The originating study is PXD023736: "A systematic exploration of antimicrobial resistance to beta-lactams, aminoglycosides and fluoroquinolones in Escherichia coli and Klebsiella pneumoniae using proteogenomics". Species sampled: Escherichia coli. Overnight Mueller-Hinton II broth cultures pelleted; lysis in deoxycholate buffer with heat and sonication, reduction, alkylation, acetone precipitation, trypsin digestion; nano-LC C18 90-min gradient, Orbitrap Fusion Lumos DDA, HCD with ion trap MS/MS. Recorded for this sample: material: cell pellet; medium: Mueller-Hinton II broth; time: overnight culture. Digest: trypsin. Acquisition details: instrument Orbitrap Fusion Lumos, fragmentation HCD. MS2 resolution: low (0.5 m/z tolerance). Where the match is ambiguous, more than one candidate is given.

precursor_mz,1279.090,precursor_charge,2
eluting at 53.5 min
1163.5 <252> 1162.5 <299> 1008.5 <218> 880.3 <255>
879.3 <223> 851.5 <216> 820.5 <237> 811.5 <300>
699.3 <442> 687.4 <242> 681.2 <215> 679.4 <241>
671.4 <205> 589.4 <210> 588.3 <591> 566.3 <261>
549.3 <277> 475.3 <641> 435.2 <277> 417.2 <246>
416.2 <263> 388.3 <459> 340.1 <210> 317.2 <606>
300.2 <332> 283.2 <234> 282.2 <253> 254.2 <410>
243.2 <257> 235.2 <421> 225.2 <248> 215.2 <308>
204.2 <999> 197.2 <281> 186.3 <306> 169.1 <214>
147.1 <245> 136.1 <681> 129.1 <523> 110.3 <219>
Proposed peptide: EIGYVHSDM[Oxidation]GFDANSC[Carbamidomethyl]AVLSAIGK (90%)
Calculated mass: 2556.1625 Da
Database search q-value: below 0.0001
Protein: S-adenosylmethionine synthase (metK, P0A819)
Taxon: Escherichia coli
Identified fragments: 129.1 [y1-H2O] | 136.1 [Imm-Y] | 147.1 [y1] | 204.2 [y2] | 215.2 [a2] | 225.2 [b2-H2O] | 243.2 [b2] | 282.2 [b3-H2O] | 300.2 [b3] | 317.2 [y3] | 388.3 [y4] | 435.2 [a4] | 475.3 [y5] | 588.3 [y6] | 589.4 [y6 M+1] | 671.4 [a6] | 687.4 [y7] | 699.3 [b6]